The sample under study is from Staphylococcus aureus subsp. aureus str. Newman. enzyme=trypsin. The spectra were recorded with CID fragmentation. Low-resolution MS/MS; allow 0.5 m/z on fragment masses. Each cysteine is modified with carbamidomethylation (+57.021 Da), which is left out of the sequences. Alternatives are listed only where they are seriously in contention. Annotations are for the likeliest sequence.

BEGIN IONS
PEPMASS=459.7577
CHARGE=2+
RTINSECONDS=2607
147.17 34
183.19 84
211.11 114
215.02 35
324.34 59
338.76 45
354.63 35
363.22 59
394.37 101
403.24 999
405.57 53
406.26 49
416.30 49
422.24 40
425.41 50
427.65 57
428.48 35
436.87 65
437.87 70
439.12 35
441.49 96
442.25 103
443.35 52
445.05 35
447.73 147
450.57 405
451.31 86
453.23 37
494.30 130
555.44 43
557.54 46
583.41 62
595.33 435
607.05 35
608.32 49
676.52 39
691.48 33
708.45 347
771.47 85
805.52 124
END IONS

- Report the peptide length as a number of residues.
  It has 8 residues.

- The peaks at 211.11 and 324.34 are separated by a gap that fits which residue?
  Observed 113.23, residue mass 113.08, matched to leucine or isoleucine (L/I).

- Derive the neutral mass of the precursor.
  It is 917.501 Da, since (m/z − 1.00728) × 2 gives that value.

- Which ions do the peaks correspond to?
  - y3+ +TSR, 363.22
- y4+ +M, 494.30
- y5+ +T, 595.33
- y6+ +I, 708.45
- y7+ +P, 805.52
- y7++, 403.24
- b2+ +LP, 211.11
- b3+ +I, 324.34
- b4+ +T, 425.41
- y6-NH3+, 691.48
- y7-H2O++, 394.37
- a2+, 183.19
- p-H2O++, 450.57

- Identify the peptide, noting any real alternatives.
  * LPITMTSR (0.99)

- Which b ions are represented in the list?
  b2, b3 and b4.

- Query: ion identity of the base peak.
  Peak at m/z 403.24, assigned y7++: the last 7 residues (PITMTSR), charge 2+.

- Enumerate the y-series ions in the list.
  y3, y4, y5, y6 and y7.